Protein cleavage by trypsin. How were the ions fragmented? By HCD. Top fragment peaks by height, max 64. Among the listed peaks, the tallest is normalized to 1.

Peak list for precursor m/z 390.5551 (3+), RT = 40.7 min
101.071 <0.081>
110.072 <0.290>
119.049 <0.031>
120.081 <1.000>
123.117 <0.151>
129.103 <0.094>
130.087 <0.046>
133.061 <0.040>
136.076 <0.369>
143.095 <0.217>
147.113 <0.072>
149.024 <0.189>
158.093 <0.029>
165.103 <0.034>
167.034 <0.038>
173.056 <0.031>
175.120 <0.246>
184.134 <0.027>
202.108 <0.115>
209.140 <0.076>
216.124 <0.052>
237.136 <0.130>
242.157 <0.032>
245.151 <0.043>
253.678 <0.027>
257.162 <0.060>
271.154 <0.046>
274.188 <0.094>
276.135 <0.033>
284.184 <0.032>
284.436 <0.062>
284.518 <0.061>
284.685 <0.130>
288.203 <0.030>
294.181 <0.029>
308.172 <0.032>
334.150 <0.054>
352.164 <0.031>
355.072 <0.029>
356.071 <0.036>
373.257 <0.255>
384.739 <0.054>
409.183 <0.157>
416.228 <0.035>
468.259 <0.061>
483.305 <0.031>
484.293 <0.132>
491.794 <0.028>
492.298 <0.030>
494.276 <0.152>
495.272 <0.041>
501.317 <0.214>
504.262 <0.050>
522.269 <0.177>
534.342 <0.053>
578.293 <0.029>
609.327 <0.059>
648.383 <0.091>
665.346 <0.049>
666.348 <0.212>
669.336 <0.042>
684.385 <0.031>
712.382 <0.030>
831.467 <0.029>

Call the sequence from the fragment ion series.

The precursor sits at m/z 390.5551 with charge 3+, so the neutral mass is 1168.643 Da.

y series | from C-terminus | start H2O + H+ (19.018):
y1 175.120: +156.102 = R
y2 274.188: +99.068 = V
y3 373.257: +99.069 = V
y4 501.317: +128.060 = Q
y5 648.383: +147.066 = F
Between the last y ion and the whole peptide (MH+): 521.27 = an open gap

b ions read from the N-terminal end; the starting point is a proton (1.007):
b2 237.136: +236.129 = a gap that could be H + V
b3 352.164: +115.028 = D
b4 409.183: +57.019 = G
b5 522.269: +113.086 = L/I
b6 669.336: +147.067 = F

Combined: [236.129 Da]DGLFQVVR. These steps give only the mass of each gap. L = Leu or Ile.

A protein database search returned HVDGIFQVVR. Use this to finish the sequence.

236.129 Da is HV, whose residues add up to 236.127.
The peptide's calculated mass is 1168.635 Da.

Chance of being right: 0.99
Fragment assignments: 175.120 y1 +R | 274.188 y2 +V | 373.257 y3 +V | 501.317 y4 +Q | 648.383 y5 +F | 237.136 b2 +HV | 352.164 b3 +D | 409.183 b4 +G | 522.269 b5 +I | 669.336 b6 +F | 158.093 y1-NH3 | 257.162 y2-NH3 | 483.305 y4-H2O | 484.293 y4-NH3 | 334.150 b3-H2O | 504.262 b5-H2O | 209.140 a2 | 494.276 a5 | 173.056 DG internal | 276.135 FQ internal | 101.071 imm Q | 110.072 imm H | 120.081 imm F